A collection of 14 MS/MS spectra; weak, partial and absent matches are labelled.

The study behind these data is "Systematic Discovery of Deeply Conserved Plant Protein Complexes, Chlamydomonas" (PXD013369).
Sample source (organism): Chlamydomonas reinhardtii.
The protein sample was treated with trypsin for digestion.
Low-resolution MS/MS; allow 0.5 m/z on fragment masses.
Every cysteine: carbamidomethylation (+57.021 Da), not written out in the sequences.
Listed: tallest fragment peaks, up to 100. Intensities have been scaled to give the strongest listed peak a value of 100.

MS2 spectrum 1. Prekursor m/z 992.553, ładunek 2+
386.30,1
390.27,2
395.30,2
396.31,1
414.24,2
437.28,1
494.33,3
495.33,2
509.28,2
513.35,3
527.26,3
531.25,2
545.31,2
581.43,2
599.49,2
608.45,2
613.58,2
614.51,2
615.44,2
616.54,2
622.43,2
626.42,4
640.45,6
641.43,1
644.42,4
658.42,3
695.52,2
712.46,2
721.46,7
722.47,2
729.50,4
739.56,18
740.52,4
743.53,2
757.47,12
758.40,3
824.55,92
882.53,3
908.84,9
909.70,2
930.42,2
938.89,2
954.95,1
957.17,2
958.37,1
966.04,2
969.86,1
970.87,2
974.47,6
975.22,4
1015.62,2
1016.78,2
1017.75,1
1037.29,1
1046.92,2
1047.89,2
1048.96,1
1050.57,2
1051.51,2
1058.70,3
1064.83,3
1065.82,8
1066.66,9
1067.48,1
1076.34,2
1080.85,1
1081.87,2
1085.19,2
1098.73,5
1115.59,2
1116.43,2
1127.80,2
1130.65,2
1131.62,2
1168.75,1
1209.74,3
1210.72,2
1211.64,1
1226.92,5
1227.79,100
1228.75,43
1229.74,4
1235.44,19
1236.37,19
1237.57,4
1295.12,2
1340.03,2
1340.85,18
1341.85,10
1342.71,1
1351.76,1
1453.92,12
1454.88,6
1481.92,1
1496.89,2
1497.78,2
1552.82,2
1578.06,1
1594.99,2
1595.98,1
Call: VSGTSVLLPNGMVLLIN[Deamidated]GAK
Confidence: high
Chemical formula: C88H154N22O27S
Share of listed intensity explained: 42%
Measured neutral mass: 1983.091 Da
Assignments:
390.27: y4
1227.79: y12
1340.85: y13
1453.92: y14
644.42: b7
757.47: b8
599.49: y6-NH3
1209.74: y12-H2O
513.35: b6-H2O
626.42: b7-H2O
739.56: b8-H2O
758.40: b8+i
1228.75: y12+i
1341.85: y13+i
1454.88: y14+i

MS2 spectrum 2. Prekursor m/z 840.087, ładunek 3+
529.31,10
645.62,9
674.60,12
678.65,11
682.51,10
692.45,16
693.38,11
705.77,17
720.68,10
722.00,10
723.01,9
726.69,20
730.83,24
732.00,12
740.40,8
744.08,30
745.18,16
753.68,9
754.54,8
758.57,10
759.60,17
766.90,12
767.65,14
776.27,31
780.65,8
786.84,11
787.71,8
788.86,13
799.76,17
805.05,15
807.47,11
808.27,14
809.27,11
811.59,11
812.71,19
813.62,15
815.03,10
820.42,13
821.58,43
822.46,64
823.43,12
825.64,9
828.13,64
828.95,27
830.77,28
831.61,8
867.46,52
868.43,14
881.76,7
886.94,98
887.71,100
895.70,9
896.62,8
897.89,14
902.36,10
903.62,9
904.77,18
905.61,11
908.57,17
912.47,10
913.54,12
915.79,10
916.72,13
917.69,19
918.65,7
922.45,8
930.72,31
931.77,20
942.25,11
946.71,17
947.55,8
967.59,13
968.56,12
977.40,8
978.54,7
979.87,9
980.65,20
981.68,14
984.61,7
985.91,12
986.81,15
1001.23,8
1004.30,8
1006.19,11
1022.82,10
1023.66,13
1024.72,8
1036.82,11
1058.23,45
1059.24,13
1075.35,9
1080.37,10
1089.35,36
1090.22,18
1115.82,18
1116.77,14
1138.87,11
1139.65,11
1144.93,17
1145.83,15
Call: QTSELVFDHLHATAFQYSPLGR via the M+1 peak
Confidence: very high
Chemical formula: C114H169N31O34
Share of listed intensity explained: 9%
Protein's organism: Chlamydomonas reinhardtii
Measured neutral mass: 2517.239 Da (M+1 peak)
Assignments:
529.31: y5
692.45: y6
820.42: y7
967.59: y8
1139.65: y10
930.72: y16²⁺
1036.82: y18²⁺
740.40: b13²⁺
776.27: b14²⁺
913.54: b16²⁺

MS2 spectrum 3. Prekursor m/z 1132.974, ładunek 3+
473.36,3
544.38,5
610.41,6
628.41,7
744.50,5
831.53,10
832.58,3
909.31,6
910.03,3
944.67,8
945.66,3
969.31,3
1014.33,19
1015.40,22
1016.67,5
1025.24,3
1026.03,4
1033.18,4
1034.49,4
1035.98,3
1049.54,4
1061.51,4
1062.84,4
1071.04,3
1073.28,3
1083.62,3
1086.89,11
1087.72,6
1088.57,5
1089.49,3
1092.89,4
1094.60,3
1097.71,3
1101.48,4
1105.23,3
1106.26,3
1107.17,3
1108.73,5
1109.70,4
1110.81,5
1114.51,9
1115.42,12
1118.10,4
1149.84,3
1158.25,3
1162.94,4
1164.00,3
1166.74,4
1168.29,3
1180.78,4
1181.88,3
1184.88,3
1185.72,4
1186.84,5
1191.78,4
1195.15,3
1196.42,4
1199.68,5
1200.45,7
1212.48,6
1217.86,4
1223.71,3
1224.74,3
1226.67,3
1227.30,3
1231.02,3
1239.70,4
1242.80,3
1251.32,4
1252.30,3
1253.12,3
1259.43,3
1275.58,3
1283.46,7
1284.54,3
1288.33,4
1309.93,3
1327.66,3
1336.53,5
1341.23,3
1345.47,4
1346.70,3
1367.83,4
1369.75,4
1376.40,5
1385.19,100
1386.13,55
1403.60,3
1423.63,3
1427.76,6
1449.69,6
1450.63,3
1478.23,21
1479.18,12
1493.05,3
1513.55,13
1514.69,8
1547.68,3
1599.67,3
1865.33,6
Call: TPTAAGEPPGALVLAGKPQLVELVAALSTVAVAAGR via the M+1 peak
Confidence: high
Chemical formula: C152H259N41O46
Share of listed intensity explained: 42%
Protein's organism: Chlamydomonas reinhardtii
Measured neutral mass: 3395.900 Da (M+1 peak)
Assignments:
473.36: y5
544.38: y6
744.50: y8
831.53: y9
944.67: y10
1015.40: y11
1086.89: y12
1185.72: y13
1865.33: y19
1259.43: y26²⁺
1336.53: y28²⁺
1385.19: y29²⁺
1449.69: y30²⁺
1478.23: y31²⁺
1513.55: y32²⁺
1599.67: y34²⁺
628.41: b7
1106.26: b23²⁺
1283.46: b27²⁺
1547.68: b33²⁺
610.41: b7-H2O
832.58: y9+i
945.66: y10+i
1087.72: y12+i

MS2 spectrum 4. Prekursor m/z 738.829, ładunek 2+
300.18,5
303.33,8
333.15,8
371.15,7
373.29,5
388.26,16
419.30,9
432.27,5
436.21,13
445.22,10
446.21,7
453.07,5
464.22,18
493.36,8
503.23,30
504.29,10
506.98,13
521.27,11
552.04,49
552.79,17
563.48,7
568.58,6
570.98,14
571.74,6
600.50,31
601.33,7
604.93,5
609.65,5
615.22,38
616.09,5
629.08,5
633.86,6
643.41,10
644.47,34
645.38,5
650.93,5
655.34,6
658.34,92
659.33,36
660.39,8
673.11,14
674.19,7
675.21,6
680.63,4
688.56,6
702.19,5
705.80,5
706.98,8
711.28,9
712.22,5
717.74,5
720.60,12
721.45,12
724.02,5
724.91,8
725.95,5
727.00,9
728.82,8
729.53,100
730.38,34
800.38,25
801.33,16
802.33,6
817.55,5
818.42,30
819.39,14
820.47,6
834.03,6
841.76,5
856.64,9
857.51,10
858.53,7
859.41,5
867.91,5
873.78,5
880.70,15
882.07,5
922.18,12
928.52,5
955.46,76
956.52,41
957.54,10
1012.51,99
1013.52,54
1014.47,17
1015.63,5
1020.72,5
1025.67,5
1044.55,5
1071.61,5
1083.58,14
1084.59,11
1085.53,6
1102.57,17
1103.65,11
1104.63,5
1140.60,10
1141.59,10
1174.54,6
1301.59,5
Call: MGFGAGPEAPEEQR via the M+1 peak
Confidence: very high
Chemical formula: C62H94N18O22S
Share of listed intensity explained: 56%
Protein's organism: Chlamydomonas reinhardtii
Measured neutral mass: 1475.643 Da (M+1 peak)
Assignments:
303.33: y2
432.27: y3
658.34: y5
955.46: y8
1012.51: y9
506.98: y9²⁺
1083.58: y10
1140.60: y11
570.98: y11²⁺
644.47: y12²⁺
673.11: y13²⁺
464.22: b5
521.27: b6
818.42: b9
1044.55: b11
1301.59: b13
711.28: y6-H2O
503.23: b6-H2O
800.38: b9-H2O
436.21: a5
493.36: a6
729.53: precursor-H2O²⁺
504.29: b6-H2O+i
659.33: y5+i
712.22: y6-H2O+i
801.33: b9-H2O+i
819.39: b9+i
956.52: y8+i
1013.52: y9+i
1084.59: y10+i

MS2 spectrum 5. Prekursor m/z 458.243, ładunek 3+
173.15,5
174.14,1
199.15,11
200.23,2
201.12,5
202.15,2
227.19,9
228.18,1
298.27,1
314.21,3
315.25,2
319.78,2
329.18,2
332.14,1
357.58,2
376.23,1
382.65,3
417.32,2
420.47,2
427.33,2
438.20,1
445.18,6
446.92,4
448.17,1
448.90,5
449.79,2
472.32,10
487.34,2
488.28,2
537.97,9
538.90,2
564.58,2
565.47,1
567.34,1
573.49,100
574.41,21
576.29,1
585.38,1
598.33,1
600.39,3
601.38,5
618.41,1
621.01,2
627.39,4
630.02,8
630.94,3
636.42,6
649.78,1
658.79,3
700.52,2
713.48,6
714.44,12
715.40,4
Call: LLACYLATHPGR via the M+1 peak
Confidence: very high
Chemical formula: C61H98N18O16S
Share of listed intensity explained: 47%
Protein's organism: Chlamydomonas reinhardtii
Measured neutral mass: 1371.707 Da (M+1 peak)
Assignments:
537.97: y9²⁺
573.49: y10²⁺
630.02: y11²⁺
227.19: b2
199.15: a2

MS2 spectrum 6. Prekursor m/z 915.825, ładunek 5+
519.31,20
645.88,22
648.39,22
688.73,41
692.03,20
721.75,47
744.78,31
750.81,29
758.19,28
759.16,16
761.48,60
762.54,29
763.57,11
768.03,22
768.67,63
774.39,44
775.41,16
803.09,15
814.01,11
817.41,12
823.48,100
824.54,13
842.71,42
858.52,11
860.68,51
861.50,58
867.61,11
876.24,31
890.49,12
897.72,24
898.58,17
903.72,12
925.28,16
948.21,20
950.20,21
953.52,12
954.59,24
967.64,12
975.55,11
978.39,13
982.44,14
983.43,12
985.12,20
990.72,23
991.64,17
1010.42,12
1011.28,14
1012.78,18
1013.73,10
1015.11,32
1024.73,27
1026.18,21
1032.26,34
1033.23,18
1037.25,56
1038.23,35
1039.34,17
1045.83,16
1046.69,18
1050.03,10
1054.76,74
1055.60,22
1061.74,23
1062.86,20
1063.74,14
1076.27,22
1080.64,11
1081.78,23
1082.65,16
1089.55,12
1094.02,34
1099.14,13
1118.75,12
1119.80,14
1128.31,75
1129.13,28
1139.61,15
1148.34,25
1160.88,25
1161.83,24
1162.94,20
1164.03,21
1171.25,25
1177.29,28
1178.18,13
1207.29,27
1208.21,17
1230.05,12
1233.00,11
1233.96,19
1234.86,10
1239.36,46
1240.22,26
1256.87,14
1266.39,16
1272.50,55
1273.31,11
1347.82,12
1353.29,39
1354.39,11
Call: KWLHSHLYQSPLSNNQEVSAFGTDTQTDGGDNWVLEWEGK via the M+1 peak
Confidence: moderate
Other contenders: KWLHSHLYQSPLSNNQEVSAFGTDTQTDGGDN[Deamidated]WVLEWEGK - very low
Deamidation and a 13C precursor both add about 1 Da.
Measured neutral mass: 4574.089 Da (M+1 peak)
Assignments under the best match:
519.31: y4
648.39: y5
761.48: y6
860.68: y7
1046.69: y8
1054.76: y19²⁺
1128.31: y20²⁺
1207.29: y22²⁺
1256.87: y23²⁺
967.64: b16²⁺
1032.26: b17²⁺
774.39: b20³⁺
1081.78: b18²⁺ or b29³⁺
762.54: y6+i

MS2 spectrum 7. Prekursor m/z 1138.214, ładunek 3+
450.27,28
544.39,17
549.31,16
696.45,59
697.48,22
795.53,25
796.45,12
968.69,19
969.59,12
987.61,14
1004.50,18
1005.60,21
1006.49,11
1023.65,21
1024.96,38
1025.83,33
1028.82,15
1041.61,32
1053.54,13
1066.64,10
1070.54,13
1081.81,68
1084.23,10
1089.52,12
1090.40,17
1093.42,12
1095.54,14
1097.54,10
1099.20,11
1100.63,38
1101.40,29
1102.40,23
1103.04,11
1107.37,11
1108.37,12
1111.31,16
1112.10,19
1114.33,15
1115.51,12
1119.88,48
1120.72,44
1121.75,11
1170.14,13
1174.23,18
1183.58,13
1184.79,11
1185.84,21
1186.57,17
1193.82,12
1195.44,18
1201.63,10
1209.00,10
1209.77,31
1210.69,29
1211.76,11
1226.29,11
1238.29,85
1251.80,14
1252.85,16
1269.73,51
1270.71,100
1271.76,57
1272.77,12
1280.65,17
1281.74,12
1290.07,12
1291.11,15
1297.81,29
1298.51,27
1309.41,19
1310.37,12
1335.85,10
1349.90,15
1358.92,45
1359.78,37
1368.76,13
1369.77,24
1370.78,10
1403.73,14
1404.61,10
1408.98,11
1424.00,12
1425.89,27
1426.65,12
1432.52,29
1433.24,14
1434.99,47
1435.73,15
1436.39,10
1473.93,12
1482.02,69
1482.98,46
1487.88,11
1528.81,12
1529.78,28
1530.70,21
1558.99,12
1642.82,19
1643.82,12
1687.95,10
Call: no confident match
Measured neutral mass: 3411.620 Da

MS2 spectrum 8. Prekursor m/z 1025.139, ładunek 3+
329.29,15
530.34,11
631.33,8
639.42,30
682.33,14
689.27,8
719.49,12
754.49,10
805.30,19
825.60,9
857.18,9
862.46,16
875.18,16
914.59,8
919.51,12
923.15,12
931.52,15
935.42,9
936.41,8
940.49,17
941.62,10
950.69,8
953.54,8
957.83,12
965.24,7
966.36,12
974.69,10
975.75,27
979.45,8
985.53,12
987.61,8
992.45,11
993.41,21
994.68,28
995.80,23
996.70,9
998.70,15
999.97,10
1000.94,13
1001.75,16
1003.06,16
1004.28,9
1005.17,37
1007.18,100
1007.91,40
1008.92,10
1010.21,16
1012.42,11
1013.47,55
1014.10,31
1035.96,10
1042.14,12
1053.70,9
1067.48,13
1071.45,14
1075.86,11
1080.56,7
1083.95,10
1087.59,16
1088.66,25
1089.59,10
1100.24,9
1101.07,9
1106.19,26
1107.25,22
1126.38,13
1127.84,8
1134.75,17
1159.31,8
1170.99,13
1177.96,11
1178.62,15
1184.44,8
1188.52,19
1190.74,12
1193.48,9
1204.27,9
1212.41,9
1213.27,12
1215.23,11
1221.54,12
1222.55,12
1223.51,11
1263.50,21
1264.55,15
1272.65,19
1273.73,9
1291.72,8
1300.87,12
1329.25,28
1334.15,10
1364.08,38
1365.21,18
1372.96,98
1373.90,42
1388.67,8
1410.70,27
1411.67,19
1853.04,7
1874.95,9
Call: HSAFADEFVAIADGGFLLSMMGSSTGGSPGR via the M+1 peak
Confidence: very high
Chemical formula: C133H202N36O44S2
Share of listed intensity explained: 26%
Protein's organism: Chlamydomonas reinhardtii
Measured neutral mass: 3072.395 Da (M+1 peak)
Assignments:
329.29: y3
530.34: y6
631.33: y7
805.30: y9
862.46: y10
993.41: y11
719.49: y15²⁺
999.97: y21²⁺
1222.55: y25²⁺
1188.52: b11
875.18: b17²⁺
931.52: b18²⁺
1106.19: b21²⁺
1134.75: b22²⁺
1177.96: b23²⁺
1221.54: b24²⁺
1300.87: b26²⁺
1329.25: b27²⁺
1372.96: b28²⁺
1193.48: y13-H2O
1291.72: b26-H2O²⁺
1364.08: b28-H2O²⁺ or b28-NH3²⁺

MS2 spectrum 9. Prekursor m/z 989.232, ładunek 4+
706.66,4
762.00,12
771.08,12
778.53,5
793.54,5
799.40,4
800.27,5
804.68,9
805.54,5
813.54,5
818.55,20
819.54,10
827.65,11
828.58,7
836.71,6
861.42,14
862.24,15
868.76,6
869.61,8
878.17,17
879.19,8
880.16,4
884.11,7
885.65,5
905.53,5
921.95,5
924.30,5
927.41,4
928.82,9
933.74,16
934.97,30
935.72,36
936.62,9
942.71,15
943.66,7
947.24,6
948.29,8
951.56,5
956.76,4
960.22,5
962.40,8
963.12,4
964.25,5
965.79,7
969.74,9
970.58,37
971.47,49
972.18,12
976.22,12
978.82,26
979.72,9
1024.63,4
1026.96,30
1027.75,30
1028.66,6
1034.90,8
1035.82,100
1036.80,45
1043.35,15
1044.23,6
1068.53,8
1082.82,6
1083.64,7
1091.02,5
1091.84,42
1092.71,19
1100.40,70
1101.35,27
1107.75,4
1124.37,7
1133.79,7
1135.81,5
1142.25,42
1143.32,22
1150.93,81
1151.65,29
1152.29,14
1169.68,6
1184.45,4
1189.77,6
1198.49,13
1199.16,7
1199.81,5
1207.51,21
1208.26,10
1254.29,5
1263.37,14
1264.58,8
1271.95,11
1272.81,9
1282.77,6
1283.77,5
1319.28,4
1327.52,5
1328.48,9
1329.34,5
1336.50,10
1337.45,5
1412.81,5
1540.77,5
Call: KQEFEGVSYTIEELTEN[Deamidated]SFNDVDIALFSAGGSISKK
Confidence: low
Other contenders: KQEFEGVSYTIEELTENSFNDVDIALFSAGGSISKK via the M+1 peak - very low; KQEFEGVSYTIEELTENSFN[Deamidated]DVDIALFSAGGSISKK - very low
Deamidation and a 13C precursor both add about 1 Da.
Protein's organism: Chlamydomonas reinhardtii
Measured neutral mass: 3952.899 Da
Assignments under the best match:
804.68: y16²⁺
861.42: y17²⁺
934.97: y18²⁺
978.82: y19²⁺
1035.82: y20²⁺
1100.40: y21²⁺
1150.93: y22²⁺
1207.51: y23²⁺
1336.50: y25²⁺
818.55: b7
905.53: b8
1068.53: b9
1169.68: b10
1282.77: b11
1540.77: b13
771.08: b13²⁺
827.65: b14²⁺
878.17: b15²⁺
942.71: b16²⁺
1043.35: b18²⁺
969.74: y19-H2O²⁺
1142.25: y22-H2O²⁺
1271.95: y24²⁺ or b22-H2O²⁺
819.54: b7+i
1283.77: b11+i

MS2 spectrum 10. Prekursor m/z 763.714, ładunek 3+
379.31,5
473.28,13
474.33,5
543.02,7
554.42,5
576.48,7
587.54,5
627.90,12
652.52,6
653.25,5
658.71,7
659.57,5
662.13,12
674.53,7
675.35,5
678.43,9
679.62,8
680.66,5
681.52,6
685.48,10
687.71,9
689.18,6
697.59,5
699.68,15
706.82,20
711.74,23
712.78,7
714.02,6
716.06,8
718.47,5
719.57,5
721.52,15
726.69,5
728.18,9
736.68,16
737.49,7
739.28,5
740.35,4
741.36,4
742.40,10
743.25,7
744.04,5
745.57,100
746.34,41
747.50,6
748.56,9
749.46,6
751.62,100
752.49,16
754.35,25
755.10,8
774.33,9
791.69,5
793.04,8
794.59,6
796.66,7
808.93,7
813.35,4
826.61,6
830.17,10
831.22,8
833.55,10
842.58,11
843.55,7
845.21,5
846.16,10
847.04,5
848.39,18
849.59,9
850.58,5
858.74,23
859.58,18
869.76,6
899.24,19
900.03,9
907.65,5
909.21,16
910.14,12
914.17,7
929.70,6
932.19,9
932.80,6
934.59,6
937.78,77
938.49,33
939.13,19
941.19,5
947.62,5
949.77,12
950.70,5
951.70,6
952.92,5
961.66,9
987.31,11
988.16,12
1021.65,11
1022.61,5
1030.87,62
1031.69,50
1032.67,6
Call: QVSVGTGGIMGTDHVYVIPGGDK via the M+2 peak
Confidence: very high
Chemical formula: C99H159N27O33S
Share of listed intensity explained: 20%
Protein's organism: Chlamydomonas reinhardtii
Measured neutral mass: 2288.120 Da (M+2 peak)
Assignments:
473.28: y5
685.48: y7
848.39: y8
830.17: y16²⁺
858.74: y17²⁺
909.21: y18²⁺
937.78: y19²⁺
1030.87: y21²⁺
842.58: b17-H2O²⁺
987.31: y20²⁺ or b11

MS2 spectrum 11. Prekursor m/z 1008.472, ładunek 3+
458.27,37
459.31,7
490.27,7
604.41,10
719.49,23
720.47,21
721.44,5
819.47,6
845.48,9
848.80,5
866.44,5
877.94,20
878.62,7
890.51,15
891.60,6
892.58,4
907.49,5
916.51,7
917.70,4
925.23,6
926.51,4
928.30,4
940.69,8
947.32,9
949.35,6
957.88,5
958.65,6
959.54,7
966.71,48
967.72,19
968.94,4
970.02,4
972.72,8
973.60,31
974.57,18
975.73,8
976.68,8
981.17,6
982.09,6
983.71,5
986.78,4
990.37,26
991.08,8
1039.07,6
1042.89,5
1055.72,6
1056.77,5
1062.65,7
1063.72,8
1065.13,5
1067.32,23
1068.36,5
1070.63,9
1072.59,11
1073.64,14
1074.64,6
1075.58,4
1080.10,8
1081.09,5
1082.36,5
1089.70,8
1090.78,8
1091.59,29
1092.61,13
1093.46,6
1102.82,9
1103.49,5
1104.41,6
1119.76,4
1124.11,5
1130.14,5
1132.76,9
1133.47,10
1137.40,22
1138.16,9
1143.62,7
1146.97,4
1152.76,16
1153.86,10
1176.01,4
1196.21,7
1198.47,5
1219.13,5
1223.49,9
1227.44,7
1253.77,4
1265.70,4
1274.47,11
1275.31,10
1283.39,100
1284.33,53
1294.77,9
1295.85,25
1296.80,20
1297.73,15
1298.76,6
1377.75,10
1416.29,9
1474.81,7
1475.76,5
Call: AVFVTDWAGGSPGTSTCNAAVGACNIPSVR via the M+1 peak
Confidence: moderate
Other contenders: AVFVTDWAGGSPGTSTCN[Deamidated]AAVGACNIPSVR - very low
Deamidation and a 13C precursor both add about 1 Da.
Protein's organism: Chlamydomonas reinhardtii
Measured neutral mass: 3022.394 Da (M+1 peak)
Assignments under the best match:
458.27: y4
845.48: y7
916.51: y8
973.60: y9
1072.59: y10
1143.62: y11
966.71: y19²⁺
1067.32: y22²⁺
1102.82: y23²⁺
819.47: b7
890.51: b8
1091.59: b11
1089.70: b23²⁺
1283.39: b26²⁺
1294.77: y26-H2O²⁺
1073.64: b11-H2O
459.31: y4+i
891.60: b8+i
917.70: y8+i
974.57: y9+i
1074.64: b11-H2O+i
1092.61: b11+i

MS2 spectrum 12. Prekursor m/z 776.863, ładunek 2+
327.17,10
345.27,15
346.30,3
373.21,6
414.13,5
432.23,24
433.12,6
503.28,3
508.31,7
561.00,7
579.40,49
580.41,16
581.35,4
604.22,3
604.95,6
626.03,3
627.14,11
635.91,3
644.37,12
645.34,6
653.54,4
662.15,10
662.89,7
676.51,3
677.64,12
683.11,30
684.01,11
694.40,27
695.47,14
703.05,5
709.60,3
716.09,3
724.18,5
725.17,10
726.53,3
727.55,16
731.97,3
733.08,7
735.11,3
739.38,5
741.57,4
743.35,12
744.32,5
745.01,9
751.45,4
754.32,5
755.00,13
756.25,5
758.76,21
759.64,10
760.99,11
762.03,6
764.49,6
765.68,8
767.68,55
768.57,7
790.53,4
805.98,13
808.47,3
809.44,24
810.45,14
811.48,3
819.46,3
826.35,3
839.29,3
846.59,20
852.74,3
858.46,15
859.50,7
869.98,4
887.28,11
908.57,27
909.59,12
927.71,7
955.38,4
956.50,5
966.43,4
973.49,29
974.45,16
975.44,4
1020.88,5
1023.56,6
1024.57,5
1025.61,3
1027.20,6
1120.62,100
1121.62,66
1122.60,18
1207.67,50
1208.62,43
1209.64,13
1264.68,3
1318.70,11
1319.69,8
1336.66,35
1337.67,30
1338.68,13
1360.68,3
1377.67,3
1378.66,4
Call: SKESPDVDDAGYLR via the M+1 peak
Confidence: very high
Chemical formula: C65H102N18O26
Share of listed intensity explained: 62%
Protein's organism: Chlamydomonas reinhardtii
Measured neutral mass: 1551.711 Da (M+1 peak)
Assignments:
508.31: y4
579.40: y5
694.40: y6
809.44: y7
908.57: y8
1023.56: y9
1120.62: y10
1207.67: y11
1336.66: y12
345.27: b3
432.23: b4
644.37: b6
743.35: b7
858.46: b8
973.49: b9
1264.68: b12
1377.67: b13
676.51: y6-H2O
1318.70: y12-H2O
327.17: b3-H2O
955.38: b9-H2O
956.50: b9-NH3
1360.68: b13-NH3
767.68: precursor-H2O²⁺
433.12: b4+i
580.41: y5+i
645.34: b6+i
695.47: y6+i
744.32: b7+i
810.45: y7+i
859.50: b8+i
909.59: y8+i
974.45: b9+i
1121.62: y10+i
1208.62: y11+i
1337.67: y12+i

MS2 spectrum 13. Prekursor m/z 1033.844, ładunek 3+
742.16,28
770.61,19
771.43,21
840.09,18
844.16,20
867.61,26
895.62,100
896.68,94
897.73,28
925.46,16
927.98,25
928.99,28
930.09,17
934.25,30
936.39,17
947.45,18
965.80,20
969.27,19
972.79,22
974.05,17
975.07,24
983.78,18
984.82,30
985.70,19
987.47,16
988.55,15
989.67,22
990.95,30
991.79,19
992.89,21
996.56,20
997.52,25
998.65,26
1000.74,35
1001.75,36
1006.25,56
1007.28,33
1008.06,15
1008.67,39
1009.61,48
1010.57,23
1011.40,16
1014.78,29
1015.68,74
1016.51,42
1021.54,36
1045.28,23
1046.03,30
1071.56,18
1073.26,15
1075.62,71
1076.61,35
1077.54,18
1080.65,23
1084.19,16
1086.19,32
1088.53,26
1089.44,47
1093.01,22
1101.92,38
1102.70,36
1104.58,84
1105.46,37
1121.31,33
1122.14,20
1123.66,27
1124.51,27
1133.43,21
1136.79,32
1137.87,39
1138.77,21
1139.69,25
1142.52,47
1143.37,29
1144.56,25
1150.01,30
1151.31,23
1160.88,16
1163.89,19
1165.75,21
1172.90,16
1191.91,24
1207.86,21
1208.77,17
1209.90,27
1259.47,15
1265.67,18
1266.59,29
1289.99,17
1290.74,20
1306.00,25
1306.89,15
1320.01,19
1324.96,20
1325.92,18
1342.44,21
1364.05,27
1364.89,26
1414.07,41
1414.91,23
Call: GGSSTVGASATAAAAEAGGAGEASAGALPLQWVPR via the M+3 peak
Confidence: low
Other contenders: GGSSTVGASATAAAAEAGGAGEASAGALPLQ[Deamidated]WVPR via the M+2 peak - very low
Deamidation and a 13C precursor both add about 1 Da.
Measured neutral mass: 3098.510 Da (M+3 peak)
Assignments under the best match:
895.62: y7
1008.67: y8
1136.79: y10
1207.86: y11
969.27: y20²⁺
1075.62: y23²⁺
947.45: b12
1089.44: b14
1009.61: b26²⁺
1045.28: b27²⁺
1101.92: b28²⁺
1208.77: y11+i

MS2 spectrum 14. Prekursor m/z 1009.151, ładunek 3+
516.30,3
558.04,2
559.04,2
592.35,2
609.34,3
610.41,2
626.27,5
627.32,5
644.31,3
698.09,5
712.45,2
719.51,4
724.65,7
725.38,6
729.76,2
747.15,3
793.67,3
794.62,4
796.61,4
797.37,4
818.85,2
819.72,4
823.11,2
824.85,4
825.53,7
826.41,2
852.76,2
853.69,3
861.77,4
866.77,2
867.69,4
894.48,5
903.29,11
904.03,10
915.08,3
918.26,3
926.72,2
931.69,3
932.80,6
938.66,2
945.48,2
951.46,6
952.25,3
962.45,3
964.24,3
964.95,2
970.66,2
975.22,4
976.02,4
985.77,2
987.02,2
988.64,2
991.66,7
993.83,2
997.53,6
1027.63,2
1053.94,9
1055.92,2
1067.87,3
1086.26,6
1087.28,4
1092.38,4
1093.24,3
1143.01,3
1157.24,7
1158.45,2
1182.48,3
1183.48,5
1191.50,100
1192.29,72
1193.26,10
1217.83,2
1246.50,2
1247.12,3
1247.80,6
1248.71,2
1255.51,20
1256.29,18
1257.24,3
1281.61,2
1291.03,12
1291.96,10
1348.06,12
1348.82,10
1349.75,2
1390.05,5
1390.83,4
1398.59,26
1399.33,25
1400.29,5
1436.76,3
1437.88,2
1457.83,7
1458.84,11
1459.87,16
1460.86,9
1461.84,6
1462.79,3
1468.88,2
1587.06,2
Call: TQTNAQPTYAN[Deamidated]IERPGVGVGEFTTSTER
Confidence: very low
Measured neutral mass: 3024.431 Da
Assignments:
1183.48: y11
1436.76: y14
1255.51: y23²⁺
1291.03: y24²⁺
1348.06: y25²⁺
1398.59: y26²⁺
516.30: b5
644.31: b6
1191.50: b11 or y22²⁺
1437.88: y14+i